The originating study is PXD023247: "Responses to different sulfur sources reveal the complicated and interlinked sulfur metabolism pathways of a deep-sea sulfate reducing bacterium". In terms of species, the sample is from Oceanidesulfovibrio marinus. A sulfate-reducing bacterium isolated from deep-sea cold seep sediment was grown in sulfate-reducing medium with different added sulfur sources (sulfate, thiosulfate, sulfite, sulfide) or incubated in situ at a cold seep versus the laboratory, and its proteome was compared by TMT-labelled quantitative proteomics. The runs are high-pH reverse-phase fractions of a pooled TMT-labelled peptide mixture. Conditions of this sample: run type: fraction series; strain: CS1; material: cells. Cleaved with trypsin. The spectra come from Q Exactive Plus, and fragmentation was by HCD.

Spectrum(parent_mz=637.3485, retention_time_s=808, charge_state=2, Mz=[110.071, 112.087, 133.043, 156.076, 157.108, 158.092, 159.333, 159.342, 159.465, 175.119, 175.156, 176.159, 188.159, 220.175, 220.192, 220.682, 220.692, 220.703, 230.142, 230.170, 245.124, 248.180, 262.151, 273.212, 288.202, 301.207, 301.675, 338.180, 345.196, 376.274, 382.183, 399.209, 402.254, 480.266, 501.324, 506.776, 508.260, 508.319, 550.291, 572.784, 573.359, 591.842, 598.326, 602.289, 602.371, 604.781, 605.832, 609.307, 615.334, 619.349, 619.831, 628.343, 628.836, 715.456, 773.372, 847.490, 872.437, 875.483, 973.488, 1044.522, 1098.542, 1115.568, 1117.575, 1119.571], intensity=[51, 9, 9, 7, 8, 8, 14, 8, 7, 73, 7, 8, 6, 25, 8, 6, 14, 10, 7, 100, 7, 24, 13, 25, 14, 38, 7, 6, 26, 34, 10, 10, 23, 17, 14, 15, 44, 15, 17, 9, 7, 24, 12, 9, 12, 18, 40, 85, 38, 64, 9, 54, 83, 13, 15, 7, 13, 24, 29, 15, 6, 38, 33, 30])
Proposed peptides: {"(+229.16)-ATVTLC(+57.02)HSR": 0.99}
PTMs: a TMT 6/10/11-plex tag on the N-terminus and carbamidomethylation on C6; Calculated monoisotopic mass: 1272.6811 Da; Precursor error: +1.0 ppm; Protein: Bifunctional protein FolD (folD, A0ABX6NIS6); Location: 186-194; Species: Oceanidesulfovibrio marinus; Stretches of unproven order: none
Marked peaks:
m/z 230.170: whole tag
m/z 628.836: precursor-NH3(2+)
m/z 175.119: y1
m/z 628.343: precursor-H2O(2+)
m/z 110.071: Imm-H
m/z 301.207: b1
m/z 973.488: y8
m/z 273.212: a1
m/z 875.483: b6
m/z 402.254: b2
m/z 550.291: b8(2+)
m/z 773.372: y6
m/z 506.776: b7(2+)
m/z 501.324: b3
m/z 872.437: y7
m/z 262.151: y2
m/z 715.456: b5
m/z 602.371: b4
m/z 382.183: y3-NH3
m/z 399.209: y3
m/z 112.087: Imm-R-NH3
m/z 133.043: Imm-C(cam)
m/z 157.108: y1-H2O
m/z 158.092: y1-NH3
m/z 847.490: a6
m/z 245.124: y2-NH3